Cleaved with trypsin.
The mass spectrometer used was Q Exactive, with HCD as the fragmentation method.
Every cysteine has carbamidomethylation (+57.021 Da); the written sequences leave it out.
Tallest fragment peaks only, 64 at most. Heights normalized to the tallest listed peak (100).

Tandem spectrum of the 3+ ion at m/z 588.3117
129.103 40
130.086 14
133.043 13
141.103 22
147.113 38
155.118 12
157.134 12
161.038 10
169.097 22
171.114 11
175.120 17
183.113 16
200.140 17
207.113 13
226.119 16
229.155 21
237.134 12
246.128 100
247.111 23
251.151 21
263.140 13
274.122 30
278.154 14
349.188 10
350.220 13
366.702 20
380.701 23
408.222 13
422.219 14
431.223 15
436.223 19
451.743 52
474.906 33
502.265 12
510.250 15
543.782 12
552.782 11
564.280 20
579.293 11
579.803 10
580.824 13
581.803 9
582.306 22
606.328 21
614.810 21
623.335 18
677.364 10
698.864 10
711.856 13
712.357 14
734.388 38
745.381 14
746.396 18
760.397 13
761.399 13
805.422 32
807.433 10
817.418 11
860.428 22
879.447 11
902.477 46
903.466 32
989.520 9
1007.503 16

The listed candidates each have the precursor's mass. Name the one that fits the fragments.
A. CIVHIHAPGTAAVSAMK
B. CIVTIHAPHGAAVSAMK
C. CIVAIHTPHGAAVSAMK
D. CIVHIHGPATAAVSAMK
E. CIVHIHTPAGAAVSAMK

E
Series b and y, matched ions: 15 for A, 11 for B, 11 for C, 16 for D and 20 for E.

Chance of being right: 99%
Peak labels:
129.103  y1-H2O
130.086  y1-NH3
133.043  a1
141.103  internal PA-CO
147.113  y1
169.097  internal PA
171.114  internal AV
226.119  internal PAG
237.134  internal VH
246.128  a2
251.151  internal HI
274.122  b2
278.154  y2
349.188  y3
350.220  internal IVH
380.701  b6(2+)
422.219  b7-H2O(2+)
431.223  b7(2+)
436.223  y4
451.743  y10(2+)
502.265  y11(2+)
510.250  b4
543.782  b10(2+)
579.293  b11(2+)
582.306  p-H2O(3+)
606.328  y6
614.810  b12(2+)
623.335  b5
677.364  y7
698.864  b14-H2O(2+)
734.388  y8
760.397  b6
805.422  y9
902.477  y10